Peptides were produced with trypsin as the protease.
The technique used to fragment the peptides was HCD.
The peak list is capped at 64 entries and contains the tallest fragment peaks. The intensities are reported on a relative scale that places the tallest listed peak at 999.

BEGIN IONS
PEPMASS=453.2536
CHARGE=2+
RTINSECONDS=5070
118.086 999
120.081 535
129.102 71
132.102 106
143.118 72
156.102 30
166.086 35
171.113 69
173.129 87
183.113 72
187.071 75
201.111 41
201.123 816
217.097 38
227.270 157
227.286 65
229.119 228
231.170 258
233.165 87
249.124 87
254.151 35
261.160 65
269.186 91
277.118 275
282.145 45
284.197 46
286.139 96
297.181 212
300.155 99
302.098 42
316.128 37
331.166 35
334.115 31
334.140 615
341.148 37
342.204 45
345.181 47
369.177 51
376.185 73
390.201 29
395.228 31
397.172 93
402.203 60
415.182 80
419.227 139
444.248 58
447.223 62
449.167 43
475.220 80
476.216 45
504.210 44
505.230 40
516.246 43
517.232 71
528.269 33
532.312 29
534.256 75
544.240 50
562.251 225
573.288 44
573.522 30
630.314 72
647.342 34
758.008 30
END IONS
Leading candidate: DLFEGLLV (0.98)
Elemental formula: C43H68N8O13
Mass error: +2.3 ppm
Bonds covered: 6 of 7
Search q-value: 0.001
Neutral mass: 904.493 Da
Specificity: one end was not made by the enzyme
Order taken from the database: D1-L2
Peak annotations: 118.086 y1 | 201.123 a2 | 334.140 int FEG | 120.081 immonium F | 277.118 int FE | 231.170 y2 | 229.119 b2 | 562.251 b5 | 300.155 int EGL | 249.124 int FE-28 | 233.165 int LF-28 | 187.071 int EG | 534.256 a5 | 376.185 b3 | 143.118 int GL-28 | 171.113 int GL | 261.160 int LF | 447.223 int LFEG | 444.248 parent-18^2+ | 544.240 b5-18 | 284.197 int GLL | 282.145 int EGL-18 | 505.230 b4 | 316.128 int FEG-18 | 390.201 int LFE